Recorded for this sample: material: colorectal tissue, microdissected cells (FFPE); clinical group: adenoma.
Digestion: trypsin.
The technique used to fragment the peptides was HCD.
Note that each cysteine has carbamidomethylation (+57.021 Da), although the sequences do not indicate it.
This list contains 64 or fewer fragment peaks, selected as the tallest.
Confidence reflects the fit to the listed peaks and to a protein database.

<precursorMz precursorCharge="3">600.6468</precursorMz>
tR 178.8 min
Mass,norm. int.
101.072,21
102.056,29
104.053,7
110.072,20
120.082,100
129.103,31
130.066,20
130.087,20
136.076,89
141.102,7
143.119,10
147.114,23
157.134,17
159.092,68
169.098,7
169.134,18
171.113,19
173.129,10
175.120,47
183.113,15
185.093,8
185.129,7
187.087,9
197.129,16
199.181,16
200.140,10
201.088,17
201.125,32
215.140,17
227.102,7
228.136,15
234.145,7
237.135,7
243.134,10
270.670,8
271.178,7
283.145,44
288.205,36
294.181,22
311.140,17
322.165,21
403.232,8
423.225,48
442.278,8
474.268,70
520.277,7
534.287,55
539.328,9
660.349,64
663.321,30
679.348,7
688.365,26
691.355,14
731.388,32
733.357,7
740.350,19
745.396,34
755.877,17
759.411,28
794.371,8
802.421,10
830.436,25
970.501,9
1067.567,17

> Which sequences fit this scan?
FYPPVEPPAAAWGEIR
Posterior probability: 99%

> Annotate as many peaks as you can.
immonium E = 102.056, immonium F = 120.082, immonium Y = 136.076, int(PA-CO) = 141.102, immonium W = 159.092, int(PA) = 169.098, int(PV-CO) = 169.134, y1 = 175.120, int(PV) = 197.129, int(EI-CO) = 215.140, int(EP) = 227.102, int(EI) = 243.134, y2-NH3 = 271.178, a2 = 283.145, y2 = 288.205, int(PPV) = 294.181, b2 = 311.140, y5-NH3^2+ = 322.165, int(PPVE) = 423.225, y4 = 474.268, int(PPVEP) = 520.277, y10^2+ = 534.287, y5 = 660.349, y6 = 731.388, b6 = 733.357, y14^2+ = 745.396, y7 = 802.421, y10 = 1067.567